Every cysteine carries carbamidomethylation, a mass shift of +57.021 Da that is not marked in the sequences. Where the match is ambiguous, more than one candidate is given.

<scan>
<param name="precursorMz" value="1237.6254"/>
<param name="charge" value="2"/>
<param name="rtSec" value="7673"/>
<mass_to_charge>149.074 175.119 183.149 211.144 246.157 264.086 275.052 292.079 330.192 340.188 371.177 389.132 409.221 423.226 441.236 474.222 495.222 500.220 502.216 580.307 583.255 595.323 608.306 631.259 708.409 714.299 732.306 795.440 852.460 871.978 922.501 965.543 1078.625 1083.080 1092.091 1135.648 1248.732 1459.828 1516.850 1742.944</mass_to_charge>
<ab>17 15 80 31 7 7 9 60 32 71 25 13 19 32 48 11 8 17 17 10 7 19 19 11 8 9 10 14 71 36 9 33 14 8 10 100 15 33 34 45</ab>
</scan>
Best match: MCPIETPEGPNIGLIGSLSVYAR, tentative; else MCPIETPEGPNIGLLGSLSVYAR, tentative
The I/L forms fit the peaks equally well.
Fragment annotation (first sequence):
  175.119 y1
  183.149 int PI-CO
  211.144 int PI
  246.157 y2
  264.086 a2
  292.079 b2
  340.188 int PIE
  371.177 int CPI
  389.132 b3
  409.221 y3
  441.236 int PIET
  474.222 a4
  495.222 int PEGPN
  500.220 int CPIE
  502.216 b4
  595.323 y5
  608.306 int PEGPNI
  631.259 b5
  708.409 y6
  714.299 b6-H2O
  732.306 b6
  795.440 y7
  852.460 y8
  871.978 y17^2
  922.501 y18^2
  965.543 y9
  1078.625 y10
  1083.080 y21-H2O^2
  1092.091 y21^2
  1135.648 y11
  1248.732 y12
  1459.828 y14
  1516.850 y15
  1742.944 y17

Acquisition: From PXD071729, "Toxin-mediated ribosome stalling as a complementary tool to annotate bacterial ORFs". Species sampled: Mycobacterium tuberculosis H37Rv. Protease used: trypsin. The spectra were recorded on Orbitrap Eclipse.